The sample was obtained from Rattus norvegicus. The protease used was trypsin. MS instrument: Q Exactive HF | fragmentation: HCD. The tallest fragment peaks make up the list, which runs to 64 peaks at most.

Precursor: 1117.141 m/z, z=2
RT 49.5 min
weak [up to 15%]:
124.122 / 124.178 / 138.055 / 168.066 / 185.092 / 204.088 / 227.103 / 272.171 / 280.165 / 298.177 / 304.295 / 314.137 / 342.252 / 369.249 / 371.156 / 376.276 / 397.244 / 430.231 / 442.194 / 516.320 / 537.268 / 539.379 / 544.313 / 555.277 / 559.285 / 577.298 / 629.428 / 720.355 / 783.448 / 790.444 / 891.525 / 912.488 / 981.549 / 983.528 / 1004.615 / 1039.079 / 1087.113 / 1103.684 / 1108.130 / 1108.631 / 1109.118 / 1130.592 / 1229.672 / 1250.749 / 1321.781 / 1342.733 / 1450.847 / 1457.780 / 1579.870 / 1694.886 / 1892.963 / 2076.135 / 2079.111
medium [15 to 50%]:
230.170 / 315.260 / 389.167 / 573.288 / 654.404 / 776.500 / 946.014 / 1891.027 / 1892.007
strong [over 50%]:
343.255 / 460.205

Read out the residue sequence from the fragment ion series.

For the precursor at m/z 1117.141 in charge state 2+, the neutral mass is 2232.267 Da.

The y ions, taken from the C-terminus, build up from water plus a proton (19.018):
y2 272.171: +253.153 = a gap consistent with P + R
y3 629.428: +357.257 = K(+229.16)
y4 776.500: +147.072 = F
y5 891.525: +115.025 = D
y6 1004.615: +113.090 = L/I
y7 1103.684: +99.069 = V
y8 1250.749: +147.065 = F
y9 1321.781: +71.032 = A
y11 1579.870: +258.089 = possibly E + E
y12 1694.886: +115.016 = D
MH+ minus the last y ion: 538.39 = a gap of unknown composition

Starting from a proton (1.007), the b series reads from the N-terminus:
b1 343.255: +342.248 = L/I with the terminal +229.16
b3 539.379: +196.124 = a gap consistent with P + V
b4 654.404: +115.025 = D
b5 783.448: +129.044 = E
b6 912.488: +129.040 = E
b7 983.528: +71.040 = A
b8 1130.592: +147.064 = F
b9 1229.672: +99.080 = V
b11 1457.780: +228.108 = a gap consistent with D + L/I, or E + V, or M + P

Putting the steps together: [+229.1629]-L<196.124>DEEAFVLDFK[+229.1629]<253.153>. This is not a full sequence. L = Leu or Ile.

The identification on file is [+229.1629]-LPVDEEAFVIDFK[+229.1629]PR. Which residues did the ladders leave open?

196.124: PV, 196.121 by calculation
253.153: PR, 253.154 by calculation
Whole peptide: calculated 2232.256 Da, measured 2232.267.

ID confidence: high, 99%
Peak identities:
| m/z | ion |
|---|---|
| 230.17 | intact tag |
| 272.17 | y2+ |
| 315.26 | a1+ |
| 343.26 | b1+ |
| 539.38 | b3+ |
| 629.43 | y3+ |
| 654.40 | b4+ |
| 776.50 | y4+ |
| 783.45 | b5+ |
| 790.44 | y11++ |
| 891.53 | y5+ |
| 912.49 | b6+ |
| 946.01 | y14++ |
| 981.55 | b13++ |
| 983.53 | b7+ |
| 1004.62 | y6+ |
| 1103.68 | y7+ |
| 1108.13 | p-H2O++ |
| 1108.63 | p-NH3++ |
| 1130.59 | b8+ |
| 1229.67 | b9+ |
| 1250.75 | y8+ |
| 1321.78 | y9+ |
| 1342.73 | b10+ |
| 1450.85 | y10+ |
| 1457.78 | b11+ |
| 1579.87 | y11+ |
| 1694.89 | y12+ |
| 1891.03 | y14+ |